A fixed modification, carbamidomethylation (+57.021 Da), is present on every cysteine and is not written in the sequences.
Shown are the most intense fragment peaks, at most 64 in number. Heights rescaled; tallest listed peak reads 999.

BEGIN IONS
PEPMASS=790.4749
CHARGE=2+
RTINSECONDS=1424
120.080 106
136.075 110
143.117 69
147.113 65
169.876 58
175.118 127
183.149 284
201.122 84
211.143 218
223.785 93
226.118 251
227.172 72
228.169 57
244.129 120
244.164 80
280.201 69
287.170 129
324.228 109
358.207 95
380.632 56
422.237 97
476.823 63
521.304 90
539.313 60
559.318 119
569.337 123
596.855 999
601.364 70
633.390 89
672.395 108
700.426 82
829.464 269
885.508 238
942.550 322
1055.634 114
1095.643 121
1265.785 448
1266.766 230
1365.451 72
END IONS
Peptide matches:
- VSGAPLILEVLAIER [99%]
Mods: none; Elemental formula: C72H126N18O21; Monoisotopic mass: 1578.9345 Da; Precursor error: +0.5 ppm; Share of listed intensity explained: 34%; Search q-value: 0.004; Order not shown by the fragments: V1-G3, P5-L6, L11-E14
Annotation: [(175.118, "y1"), (226.118, "b3-H2O"), (244.129, "b3"), (324.228, "int PLI"), (601.364, "y5"), (633.390, "y11 2+"), (700.426, "y6"), (829.464, "y7"), (942.550, "y8"), (1055.634, "y9"), (1265.785, "y11")]

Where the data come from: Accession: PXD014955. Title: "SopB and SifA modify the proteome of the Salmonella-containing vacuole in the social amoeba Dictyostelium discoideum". The study covers Dictyostelium discoideum and Salmonella enterica subsp. enterica serovar Typhimurium str. 14028S. Experimental condition: fraction: gel slice 3. Digestion: trypsin. Acquired on Q Exactive with HCD.